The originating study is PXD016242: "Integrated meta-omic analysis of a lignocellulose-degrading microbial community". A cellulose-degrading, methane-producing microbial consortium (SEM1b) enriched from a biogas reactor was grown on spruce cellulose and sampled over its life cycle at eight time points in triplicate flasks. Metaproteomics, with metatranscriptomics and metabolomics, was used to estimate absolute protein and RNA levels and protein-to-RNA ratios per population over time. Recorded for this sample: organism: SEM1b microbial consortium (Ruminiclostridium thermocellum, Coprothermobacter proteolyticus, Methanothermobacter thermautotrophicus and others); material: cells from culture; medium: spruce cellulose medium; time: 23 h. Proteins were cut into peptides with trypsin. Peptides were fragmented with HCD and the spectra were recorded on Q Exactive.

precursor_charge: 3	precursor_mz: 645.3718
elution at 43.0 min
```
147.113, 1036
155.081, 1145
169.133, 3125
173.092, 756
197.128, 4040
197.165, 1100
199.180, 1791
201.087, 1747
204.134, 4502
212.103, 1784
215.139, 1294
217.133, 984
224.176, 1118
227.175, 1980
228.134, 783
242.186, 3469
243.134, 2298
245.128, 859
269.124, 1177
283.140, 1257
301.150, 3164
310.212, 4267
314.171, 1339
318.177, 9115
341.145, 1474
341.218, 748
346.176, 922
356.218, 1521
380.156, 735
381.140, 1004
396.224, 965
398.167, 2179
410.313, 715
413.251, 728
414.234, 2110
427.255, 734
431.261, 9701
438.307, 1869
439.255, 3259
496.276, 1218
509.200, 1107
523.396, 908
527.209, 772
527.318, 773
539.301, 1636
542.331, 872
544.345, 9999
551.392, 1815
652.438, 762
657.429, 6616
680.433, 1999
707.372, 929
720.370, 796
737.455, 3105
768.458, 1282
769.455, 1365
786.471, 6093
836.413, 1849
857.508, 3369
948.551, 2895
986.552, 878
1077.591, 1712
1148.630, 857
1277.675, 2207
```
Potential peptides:
- IAHVLDISVEAELGVIAGK (very likely)
Molecular formula: C87H148N22O27
Monoisotopic mass: 1933.0884 Da
Precursor mass error: +2.7 ppm
Intensity explained: 33%
Cleavages seen: 7 of 18
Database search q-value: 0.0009
Protein: Fructose-bisphosphate aldolase, class II (SAMN05660923_00788, A0A1H2TRE1)
Precursor neutral mass: 1933.094 Da
Residues whose order the peaks leave open: I1-V9, G14-A17
Assigned peaks:
- 147.113: y1
- 204.134: y2
- 314.171: internal AEL
- 341.218: internal GVIA
- 527.318: y6-NH3
- 539.301: b10++
- 544.345: y6
- 657.429: y7
- 768.458: y8-H2O
- 786.471: y8
- 857.508: y9
- 948.551: b9
- 986.552: y10
- 1077.591: b10
- 1148.630: b11
- 1277.675: b12